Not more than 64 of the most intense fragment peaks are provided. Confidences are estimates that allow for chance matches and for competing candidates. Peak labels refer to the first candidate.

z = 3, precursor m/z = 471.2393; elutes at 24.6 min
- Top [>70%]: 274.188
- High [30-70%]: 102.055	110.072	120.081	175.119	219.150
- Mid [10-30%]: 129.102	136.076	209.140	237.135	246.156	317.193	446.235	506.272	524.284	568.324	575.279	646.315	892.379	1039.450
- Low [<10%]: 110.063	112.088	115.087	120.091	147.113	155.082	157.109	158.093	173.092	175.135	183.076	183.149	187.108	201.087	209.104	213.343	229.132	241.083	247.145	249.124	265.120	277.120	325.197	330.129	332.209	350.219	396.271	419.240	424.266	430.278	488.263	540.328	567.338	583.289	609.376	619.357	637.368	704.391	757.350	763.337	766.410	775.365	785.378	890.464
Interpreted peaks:
175.12  y1
246.16  y2
317.19  y3
446.24  y4
575.28  y5
646.32  y6
775.37  y7
237.14  b2
350.22  b3
524.28  b5
637.37  b6
766.41  b7
157.11  y1-H2O
158.09  y1-NH3
229.13  y2-NH3
757.35  y7-H2O
332.21  b3-H2O
419.24  b4-H2O
506.27  b5-H2O
619.36  b6-H2O
209.14  a2
609.38  a6
330.13  internal EAE
102.06  immonium E
110.07  immonium H
112.09  immonium R-NH3
Top hit: HVISSLEAEEAAR - 90%
Molecular formula: C59H98N18O22
Error: -10.1 ppm
Matched intensity: 46%
Bond coverage: 10 of 12
Order taken from the database: H1-V2

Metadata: Origin (species): Microbacterium sp. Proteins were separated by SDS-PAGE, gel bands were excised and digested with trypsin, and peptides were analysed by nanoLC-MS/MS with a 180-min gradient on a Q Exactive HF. Recorded for this sample: strain: HG3. The protease here was trypsin. Measured on Q Exactive HF.